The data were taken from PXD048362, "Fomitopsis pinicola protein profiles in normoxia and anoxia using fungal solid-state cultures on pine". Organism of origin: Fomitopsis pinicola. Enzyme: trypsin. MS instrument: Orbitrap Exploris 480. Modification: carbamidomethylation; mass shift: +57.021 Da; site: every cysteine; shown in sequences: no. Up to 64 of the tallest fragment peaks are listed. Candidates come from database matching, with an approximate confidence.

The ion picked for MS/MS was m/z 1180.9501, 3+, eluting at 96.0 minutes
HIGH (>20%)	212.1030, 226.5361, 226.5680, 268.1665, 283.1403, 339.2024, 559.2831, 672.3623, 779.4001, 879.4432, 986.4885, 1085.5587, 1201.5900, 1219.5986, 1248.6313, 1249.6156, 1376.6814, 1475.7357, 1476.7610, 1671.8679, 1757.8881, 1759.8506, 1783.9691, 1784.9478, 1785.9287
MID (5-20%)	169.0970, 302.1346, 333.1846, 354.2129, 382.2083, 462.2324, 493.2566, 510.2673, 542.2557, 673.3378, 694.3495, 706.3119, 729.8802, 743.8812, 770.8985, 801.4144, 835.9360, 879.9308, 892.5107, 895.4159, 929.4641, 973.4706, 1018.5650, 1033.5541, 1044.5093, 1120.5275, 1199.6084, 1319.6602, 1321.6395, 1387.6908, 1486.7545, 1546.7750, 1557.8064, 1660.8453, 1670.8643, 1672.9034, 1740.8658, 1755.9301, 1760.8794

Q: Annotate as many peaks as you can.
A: 169.0970 [int(PA)] | 212.1030 [int(PN)] | 268.1665 [int(AVP)] | 283.1403 [int(PNA)] | 302.1346 [b3+] | 333.1846 [y3+] | 339.2024 [int(AVPA)] | 382.2083 [int(PNAV)] | 462.2324 [y4+] | 510.2673 [int(PNAVGA)] | 542.2557 [y5-NH3+] | 559.2831 [y5+] | 672.3623 [y6+] | 694.3495 [b14++] | 743.8812 [b15++] | 779.4001 [b16++] | 801.4144 [y7+] | 835.9360 [b17++] | 879.4432 [y17++] | 895.4159 [b8+] | 929.4641 [y8+] | 986.4885 [y9+] | 1033.5541 [b21++] | 1085.5587 [y10+] | 1120.5275 [b11+] | 1201.5900 [b12-H2O+] | 1219.5986 [b12+] | 1248.6313 [y11+] | 1319.6602 [y12+] | 1376.6814 [y13+] | 1387.6908 [b14+] | 1475.7357 [y14+] | 1486.7545 [b15+] | 1546.7750 [y15+] | 1557.8064 [b16+] | 1660.8453 [y16+] | 1670.8643 [b17+] | 1671.8679 [b17+ 13C] | 1740.8658 [y17-NH3+] | 1757.8881 [y17+] | 1783.9691 [b18+]

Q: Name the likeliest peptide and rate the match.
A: ETALVDEHPGAVPAVALLPNAVGAYVGQELPESAR (0.98)

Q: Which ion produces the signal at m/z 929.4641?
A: The peak at m/z 929.4641 is y8+: the last 8 residues (QELPESAR), charge 1+.

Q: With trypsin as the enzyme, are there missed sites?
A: There are none.

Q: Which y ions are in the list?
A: y3, y4, y5, y6, y7, y8, y9, y10, y11, y12, y13, y14, y15, y16 and y17.